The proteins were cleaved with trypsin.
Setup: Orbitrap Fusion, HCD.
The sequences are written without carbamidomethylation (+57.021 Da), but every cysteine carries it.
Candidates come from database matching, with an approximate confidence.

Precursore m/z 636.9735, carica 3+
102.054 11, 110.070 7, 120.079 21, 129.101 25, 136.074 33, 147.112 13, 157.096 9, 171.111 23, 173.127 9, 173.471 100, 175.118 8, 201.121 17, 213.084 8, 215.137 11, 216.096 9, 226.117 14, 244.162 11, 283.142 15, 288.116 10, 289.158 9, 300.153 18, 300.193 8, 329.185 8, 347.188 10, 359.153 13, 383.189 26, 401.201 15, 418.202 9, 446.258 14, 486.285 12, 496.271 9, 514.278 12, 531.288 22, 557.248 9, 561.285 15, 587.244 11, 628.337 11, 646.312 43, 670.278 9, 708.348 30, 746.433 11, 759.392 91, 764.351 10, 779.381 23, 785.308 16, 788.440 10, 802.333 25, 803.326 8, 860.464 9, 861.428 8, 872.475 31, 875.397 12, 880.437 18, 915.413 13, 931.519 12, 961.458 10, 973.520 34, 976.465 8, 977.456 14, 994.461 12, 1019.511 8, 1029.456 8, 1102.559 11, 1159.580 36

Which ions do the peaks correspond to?
102.054,immonium E
120.079,immonium F
129.101,y1-H2O
147.112,y1
226.117,b2-H2O
300.153,int(VAE)
347.188,y3
359.153,b3
446.258,y4
557.248,b10-NH3++
561.285,y5
587.244,b5
670.278,b6-H2O
708.348,y6
779.381,y7
785.308,b7-NH3
802.333,b7
880.437,y8
915.413,b8
976.465,y9-H2O
977.456,y9-NH3
994.461,y9
1029.456,b9

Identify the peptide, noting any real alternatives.
KDDPMTNLNTAFDVAEK
Chance of being right: 99%

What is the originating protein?
Alpha-actinin-1 (H4Q32_009431, A0ABQ8M520), residues 201 to 217.

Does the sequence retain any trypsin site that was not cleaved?
Yes; the enzyme missed 1, after K1.

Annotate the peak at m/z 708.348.
m/z 708.348 is labelled y6, which refers to the last 6 residues (FDVAEK), charge 1+.